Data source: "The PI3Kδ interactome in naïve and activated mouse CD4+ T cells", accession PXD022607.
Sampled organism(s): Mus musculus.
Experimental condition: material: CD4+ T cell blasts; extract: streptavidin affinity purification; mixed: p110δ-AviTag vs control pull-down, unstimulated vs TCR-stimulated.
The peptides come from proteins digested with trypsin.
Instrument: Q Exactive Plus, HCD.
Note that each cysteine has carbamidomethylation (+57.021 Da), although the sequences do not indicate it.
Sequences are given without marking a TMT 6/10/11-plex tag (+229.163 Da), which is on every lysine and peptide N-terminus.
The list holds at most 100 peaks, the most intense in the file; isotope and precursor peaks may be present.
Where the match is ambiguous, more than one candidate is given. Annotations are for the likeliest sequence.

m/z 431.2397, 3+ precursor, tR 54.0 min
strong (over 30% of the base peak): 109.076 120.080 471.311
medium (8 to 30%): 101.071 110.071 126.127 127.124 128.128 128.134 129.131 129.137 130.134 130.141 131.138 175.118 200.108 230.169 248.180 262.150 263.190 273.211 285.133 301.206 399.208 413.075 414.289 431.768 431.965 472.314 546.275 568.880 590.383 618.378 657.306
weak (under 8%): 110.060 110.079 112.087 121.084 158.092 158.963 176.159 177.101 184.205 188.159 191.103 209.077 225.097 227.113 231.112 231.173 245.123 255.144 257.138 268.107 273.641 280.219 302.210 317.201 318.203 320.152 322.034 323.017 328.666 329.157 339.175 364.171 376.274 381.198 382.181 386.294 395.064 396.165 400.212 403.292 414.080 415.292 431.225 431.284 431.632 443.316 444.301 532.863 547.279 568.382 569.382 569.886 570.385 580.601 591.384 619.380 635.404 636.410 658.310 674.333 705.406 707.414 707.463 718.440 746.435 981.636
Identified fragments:
175.12: y1
262.15: y2
399.21: y3
200.11: y3++
546.28: y4
273.64: y4++
674.33: y5
301.21: b1
414.29: b2
471.31: b3
618.38: b4
746.44: b5
158.09: y1-NH3
245.12: y2-NH3
381.20: y3-H2O
382.18: y3-NH3
191.10: y3-H2O++
657.31: y5-NH3
328.67: y5-H2O++
329.16: y5-NH3++
273.21: a1
386.29: a2
443.32: a3
590.38: a4
718.44: a5
225.10: internal-HS
257.14: internal-FH-CO
285.13: internal-FH
101.07: imm Q
110.07: imm H
112.09: imm R-NH3
120.08: imm F
230.17: intact tag
126.13: reporter
127.12: reporter
128.13: reporter
128.13: reporter
129.13: reporter
129.14: reporter
130.13: reporter
130.14: reporter
131.14: reporter
121.08: imm F 13C
231.17: intact tag 13C
302.21: b1 13C
400.21: y3 13C
415.29: b2 13C
472.31: b3 13C
547.28: y4 13C
591.38: a4 13C
619.38: b4 13C
658.31: y5-NH3 13C
Peptide call: ALGFQFHSR, 99%
Modified residues: only the fixed ones
Theoretical neutral mass: 1290.7036 Da
Precursor mass error: -4.9 ppm
Intensity explained: 68%
Source protein: Mitochondrial import inner membrane translocase subunit TIM44 (Timm44, O35857)
Position in protein: 360-368
Species: Mus musculus
Order not fixed by the main ion series: none